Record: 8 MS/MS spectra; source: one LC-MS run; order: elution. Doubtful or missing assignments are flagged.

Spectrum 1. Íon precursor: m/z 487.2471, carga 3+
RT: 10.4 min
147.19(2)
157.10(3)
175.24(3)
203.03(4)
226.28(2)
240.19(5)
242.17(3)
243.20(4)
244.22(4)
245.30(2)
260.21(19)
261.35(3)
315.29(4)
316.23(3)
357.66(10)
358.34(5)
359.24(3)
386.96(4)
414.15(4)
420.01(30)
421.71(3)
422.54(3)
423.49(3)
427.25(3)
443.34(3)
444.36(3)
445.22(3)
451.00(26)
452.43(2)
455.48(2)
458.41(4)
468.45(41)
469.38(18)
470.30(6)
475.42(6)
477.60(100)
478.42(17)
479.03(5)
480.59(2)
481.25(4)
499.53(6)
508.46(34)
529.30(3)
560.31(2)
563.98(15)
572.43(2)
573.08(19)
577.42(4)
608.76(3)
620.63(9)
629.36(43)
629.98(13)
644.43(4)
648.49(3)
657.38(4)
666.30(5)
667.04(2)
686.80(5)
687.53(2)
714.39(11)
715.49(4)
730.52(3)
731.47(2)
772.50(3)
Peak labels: 147.19 (y1); 203.03 (b2); 315.29 (y3); 420.01 (y11+++); 445.22 (b4); 451.00 (y8++); 508.46 (y9++); 560.31 (b5); 563.98 (y10-H2O++); 620.63 (y11-H2O++ or y11-NH3++); 629.36 (y11++); 644.43 (y6); 772.50 (y7)
Match: SDLEN(deam)KKAEEAPK
Estimated confidence: near certain

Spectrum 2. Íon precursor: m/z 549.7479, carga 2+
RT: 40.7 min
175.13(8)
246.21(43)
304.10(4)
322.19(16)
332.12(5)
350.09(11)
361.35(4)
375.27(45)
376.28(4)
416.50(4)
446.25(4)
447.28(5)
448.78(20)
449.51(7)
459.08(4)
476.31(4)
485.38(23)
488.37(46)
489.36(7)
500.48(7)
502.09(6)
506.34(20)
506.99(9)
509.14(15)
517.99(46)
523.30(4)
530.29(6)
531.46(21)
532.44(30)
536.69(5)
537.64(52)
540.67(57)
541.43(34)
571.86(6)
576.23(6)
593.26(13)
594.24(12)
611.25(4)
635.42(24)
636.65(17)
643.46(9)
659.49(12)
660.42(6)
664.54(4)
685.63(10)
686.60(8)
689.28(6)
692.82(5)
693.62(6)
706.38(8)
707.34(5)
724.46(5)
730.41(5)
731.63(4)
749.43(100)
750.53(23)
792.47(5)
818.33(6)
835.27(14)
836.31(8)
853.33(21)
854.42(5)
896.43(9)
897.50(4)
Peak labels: 246.21 (y2); 322.19 (a3); 332.12 (b3-H2O); 350.09 (b3); 375.27 (y3); 376.28 (y3 13C); 446.25 (b4-H2O); 447.28 (b4-NH3); 448.78 (y7++); 488.37 (y4); 489.36 (y4 13C); 506.34 (y8++); 540.67 (precursor-H2O++); 593.26 (b5-H2O); 611.25 (b5); 635.42 (y5); 706.38 (b6-H2O); 724.46 (b6); 749.43 (y6); 750.53 (y6 13C); 853.33 (b7); 854.42 (b7 13C); 896.43 (y7); 897.50 (y7 13C)
Match: SN(deam)FNM(ox)LEAR
Estimated confidence: near certain

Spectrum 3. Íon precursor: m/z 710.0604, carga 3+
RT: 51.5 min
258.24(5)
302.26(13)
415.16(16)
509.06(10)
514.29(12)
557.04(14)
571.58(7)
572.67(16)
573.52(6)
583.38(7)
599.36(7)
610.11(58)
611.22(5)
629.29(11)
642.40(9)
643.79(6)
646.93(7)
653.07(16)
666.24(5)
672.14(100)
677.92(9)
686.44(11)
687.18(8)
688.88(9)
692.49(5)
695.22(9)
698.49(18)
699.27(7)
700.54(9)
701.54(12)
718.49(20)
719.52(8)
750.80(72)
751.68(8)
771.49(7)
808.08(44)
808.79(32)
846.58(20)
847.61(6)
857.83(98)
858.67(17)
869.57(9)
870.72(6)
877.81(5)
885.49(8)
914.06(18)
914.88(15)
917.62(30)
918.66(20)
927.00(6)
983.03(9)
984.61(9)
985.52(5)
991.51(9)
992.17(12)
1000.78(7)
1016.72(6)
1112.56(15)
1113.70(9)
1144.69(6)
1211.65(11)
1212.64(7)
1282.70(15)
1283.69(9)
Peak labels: 258.24 (y2-H2O); 415.16 (b4); 509.06 (y9++); 514.29 (b5); 557.04 (b11++); 610.11 (y17+++); 629.29 (b6); 653.07 (y18+++); 672.14 (y19+++); 686.44 (y13++); 700.54 (y6-H2O); 718.49 (y6); 719.52 (y6 13C); 750.80 (y14++); 808.08 (y15++); 846.58 (y7); 847.61 (y7 13C); 857.83 (y16++); 877.81 (b17++); 885.49 (b8); 914.06 (y17++); 917.62 (y8); 918.66 (y8 13C); 927.00 (b18++); 984.61 (b9); 985.52 (b9 13C); 991.51 (b19++); 1016.72 (y9); 1112.56 (b11); 1113.70 (b11 13C); 1144.69 (y11); 1211.65 (b12); 1212.64 (b12 13C); 1282.70 (b13); 1283.69 (b13 13C)
Match: N(deam)GEIVDKQVGAVAKPVFVEK
Estimated confidence: near certain

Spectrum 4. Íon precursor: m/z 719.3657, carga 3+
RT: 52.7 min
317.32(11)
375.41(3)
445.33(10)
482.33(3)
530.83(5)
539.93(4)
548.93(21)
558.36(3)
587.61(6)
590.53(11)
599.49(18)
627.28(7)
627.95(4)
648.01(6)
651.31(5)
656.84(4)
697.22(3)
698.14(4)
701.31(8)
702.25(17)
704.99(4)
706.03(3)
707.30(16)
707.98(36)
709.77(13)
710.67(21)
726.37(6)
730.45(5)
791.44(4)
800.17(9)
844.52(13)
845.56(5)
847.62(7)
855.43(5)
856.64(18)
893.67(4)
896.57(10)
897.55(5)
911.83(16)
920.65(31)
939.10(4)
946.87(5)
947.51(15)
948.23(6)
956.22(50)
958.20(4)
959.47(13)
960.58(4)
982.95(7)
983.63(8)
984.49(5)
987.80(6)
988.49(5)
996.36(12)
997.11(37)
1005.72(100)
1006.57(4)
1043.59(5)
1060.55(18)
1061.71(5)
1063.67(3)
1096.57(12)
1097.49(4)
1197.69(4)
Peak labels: 317.32 (y3); 445.33 (y4); 482.33 (b5-NH3); 530.83 (y10++); 548.93 (b10++); 558.36 (y5); 590.53 (b11-H2O++); 599.49 (b11++); 627.28 (b6); 651.31 (y12++); 656.84 (b12++); 726.37 (b7); 730.45 (y7); 800.17 (b15++); 844.52 (y8); 845.56 (y8 13C); 855.43 (b8); 856.64 (b16++); 893.67 (y17++); 920.65 (b17++); 956.22 (b18++); 958.20 (y18++); 959.47 (y9); 960.58 (y9 13C); 983.63 (b9); 984.49 (b9 13C); 1005.72 (b19++); 1060.55 (y10); 1061.71 (y10 13C); 1096.57 (b10); 1097.49 (b10 13C); 1197.69 (b11)
Match: QIEGAQVEQITDNN(deam)GLQAVK
Estimated confidence: very likely

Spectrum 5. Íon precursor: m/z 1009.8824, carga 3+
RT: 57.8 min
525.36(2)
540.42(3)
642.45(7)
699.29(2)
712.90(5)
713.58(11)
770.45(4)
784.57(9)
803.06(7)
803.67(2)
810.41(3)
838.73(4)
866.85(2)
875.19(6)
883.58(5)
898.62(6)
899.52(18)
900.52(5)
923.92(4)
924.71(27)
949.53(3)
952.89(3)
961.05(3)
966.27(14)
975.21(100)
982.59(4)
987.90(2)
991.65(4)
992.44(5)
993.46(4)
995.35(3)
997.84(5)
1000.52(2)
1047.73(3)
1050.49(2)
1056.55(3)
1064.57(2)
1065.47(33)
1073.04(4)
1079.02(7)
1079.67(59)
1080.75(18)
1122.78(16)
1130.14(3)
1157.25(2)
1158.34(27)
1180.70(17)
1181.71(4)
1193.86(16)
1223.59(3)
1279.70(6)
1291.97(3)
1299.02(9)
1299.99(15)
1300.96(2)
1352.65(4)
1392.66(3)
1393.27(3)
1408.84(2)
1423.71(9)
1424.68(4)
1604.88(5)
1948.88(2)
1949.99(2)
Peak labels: 540.42 (y11++); 642.45 (y6); 699.29 (b6); 713.58 (y7); 770.45 (b7); 784.57 (y8); 803.06 (y16++); 810.41 (b15++); 838.73 (y17++); 875.19 (b16++); 883.58 (y9); 899.52 (b8); 900.52 (b8 13C); 924.71 (b17++); 952.89 (y19++); 966.27 (b18-H2O++); 975.21 (b18++); 982.59 (y10); 1065.47 (y21++); 1073.04 (b20++); 1079.67 (y11); 1080.75 (y11 13C); 1122.78 (b21++); 1158.34 (b22++); 1180.70 (y12); 1181.71 (y12 13C); 1193.86 (b23++); 1223.59 (b11); 1279.70 (y13); 1291.97 (b25++); 1352.65 (b12); 1392.66 (b27++); 1408.84 (y14); 1423.71 (b13); 1424.68 (b13 13C); 1604.88 (y16); 1948.88 (b18); 1949.99 (b18 13C)
Match: AKQQ(deam)ELAEPQVEAPVEVTPVVAAPVTTPK
Estimated confidence: toss-up
Also possible: AKQ(deam)QELAEPQVEAPVEVTPVVAAPVTTPK - toss-up; AKQQELAEPQ(deam)VEAPVEVTPVVAAPVTTPK - long shot

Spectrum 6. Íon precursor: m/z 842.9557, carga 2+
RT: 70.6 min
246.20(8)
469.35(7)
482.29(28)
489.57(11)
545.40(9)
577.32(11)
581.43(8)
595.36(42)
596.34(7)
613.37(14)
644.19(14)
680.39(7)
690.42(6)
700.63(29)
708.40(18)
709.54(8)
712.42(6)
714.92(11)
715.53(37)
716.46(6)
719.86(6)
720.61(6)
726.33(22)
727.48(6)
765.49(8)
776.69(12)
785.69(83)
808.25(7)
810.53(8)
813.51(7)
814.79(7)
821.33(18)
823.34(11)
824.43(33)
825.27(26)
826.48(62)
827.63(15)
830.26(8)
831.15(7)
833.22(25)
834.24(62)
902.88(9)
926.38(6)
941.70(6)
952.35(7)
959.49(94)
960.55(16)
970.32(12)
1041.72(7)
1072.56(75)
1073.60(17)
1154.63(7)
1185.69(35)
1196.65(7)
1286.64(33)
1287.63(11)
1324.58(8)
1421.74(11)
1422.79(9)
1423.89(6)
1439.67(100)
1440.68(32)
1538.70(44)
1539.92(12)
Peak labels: 246.20 (y2); 482.29 (b5-H2O); 489.57 (y4); 595.36 (b6-H2O); 613.37 (b6); 644.19 (y11++); 700.63 (y12++); 708.40 (b7-H2O); 715.53 (y6); 716.46 (y6 13C); 720.61 (b13++); 726.33 (b7); 727.48 (b7 13C); 776.69 (y14-H2O++); 785.69 (y14++); 813.51 (a8); 823.34 (b8-H2O); 824.43 (b8-NH3); 834.24 (precursor-H2O++); 952.35 (b9-H2O); 959.49 (y8); 960.55 (y8 13C); 970.32 (b9); 1072.56 (y9); 1073.60 (y9 13C); 1185.69 (y10); 1196.65 (b11); 1286.64 (y11); 1287.63 (y11 13C); 1324.58 (b12); 1421.74 (b13-H2O); 1439.67 (b13); 1440.68 (b13 13C); 1538.70 (b14)
Match: N(deam)GILTLIDEPEKDVK
Estimated confidence: near certain

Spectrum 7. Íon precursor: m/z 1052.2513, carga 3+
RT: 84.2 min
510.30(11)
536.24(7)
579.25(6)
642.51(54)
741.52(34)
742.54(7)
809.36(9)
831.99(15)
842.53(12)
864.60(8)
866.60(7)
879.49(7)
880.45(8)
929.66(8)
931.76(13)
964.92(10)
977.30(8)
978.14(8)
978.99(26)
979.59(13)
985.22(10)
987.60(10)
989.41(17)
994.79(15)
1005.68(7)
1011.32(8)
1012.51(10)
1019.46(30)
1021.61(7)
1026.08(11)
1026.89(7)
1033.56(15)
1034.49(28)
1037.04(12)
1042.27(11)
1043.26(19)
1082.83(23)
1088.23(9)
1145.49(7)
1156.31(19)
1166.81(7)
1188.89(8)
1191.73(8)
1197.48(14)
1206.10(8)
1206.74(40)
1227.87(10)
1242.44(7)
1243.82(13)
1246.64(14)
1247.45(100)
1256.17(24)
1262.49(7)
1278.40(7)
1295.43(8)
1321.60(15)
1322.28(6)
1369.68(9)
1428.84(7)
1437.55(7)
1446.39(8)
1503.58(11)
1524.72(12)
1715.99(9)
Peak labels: 510.30 (b5); 642.51 (y6); 741.52 (y7); 742.54 (y7 13C); 842.53 (y8); 989.41 (y9); 1026.08 (b20++); 1082.83 (b21++); 1156.31 (b22++); 1206.74 (b23++); 1247.45 (b24-H2O++); 1256.17 (b24++); 1322.28 (y25++)
Match: SIPVIPISASVSTDDNIVEIIFTVPLGEVK as its M+2 isotope
Estimated confidence: toss-up

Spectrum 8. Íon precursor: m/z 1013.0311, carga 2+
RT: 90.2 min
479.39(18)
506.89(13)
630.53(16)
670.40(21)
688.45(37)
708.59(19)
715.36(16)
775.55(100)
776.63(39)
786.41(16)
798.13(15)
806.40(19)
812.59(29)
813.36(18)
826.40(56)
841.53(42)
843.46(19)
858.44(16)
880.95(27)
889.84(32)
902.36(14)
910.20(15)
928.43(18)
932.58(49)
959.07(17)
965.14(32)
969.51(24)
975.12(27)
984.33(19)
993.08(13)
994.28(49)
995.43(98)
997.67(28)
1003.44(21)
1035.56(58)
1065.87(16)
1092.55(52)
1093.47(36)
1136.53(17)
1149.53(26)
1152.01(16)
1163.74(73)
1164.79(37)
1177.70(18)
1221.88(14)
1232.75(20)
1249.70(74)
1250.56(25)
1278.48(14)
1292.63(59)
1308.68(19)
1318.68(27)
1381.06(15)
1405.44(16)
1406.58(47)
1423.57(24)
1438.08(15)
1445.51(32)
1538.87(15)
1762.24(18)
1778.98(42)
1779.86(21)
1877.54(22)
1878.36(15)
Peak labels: 670.40 (y6-H2O); 688.45 (y6); 775.55 (y7); 776.63 (y7 13C); 843.46 (b8-H2O); 932.58 (b9); 1003.44 (precursor-H2O++); 1035.56 (y9); 1092.55 (y10); 1093.47 (y10 13C); 1136.53 (b11); 1163.74 (y11); 1164.79 (y11 13C); 1249.70 (b12); 1250.56 (b12 13C); 1292.63 (y12); 1318.68 (b13-H2O); 1423.57 (b14); 1778.98 (b17); 1779.86 (b17 13C)
Match: VGISDFIEAGFISSNQLVK as its M+1 isotope
Estimated confidence: very likely

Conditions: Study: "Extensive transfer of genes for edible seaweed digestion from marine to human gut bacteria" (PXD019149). The material is from Bacteroides thetaiotaomicron. Bacteroides thetaiotaomicron strain 3731 was grown on seaweed-derived carrageenan or galactose as the sole carbon source, in triplicate. Soluble, secreted and membrane proteomes were enriched and analysed by LC-MS/MS to find proteins used in seaweed polysaccharide degradation. Sample details: strain: 3731. Proteins were cut into peptides with trypsin. Fragmentation by CID; spectra measured on LTQ Orbitrap Classic. MS2 resolution: low (0.5 m/z tolerance).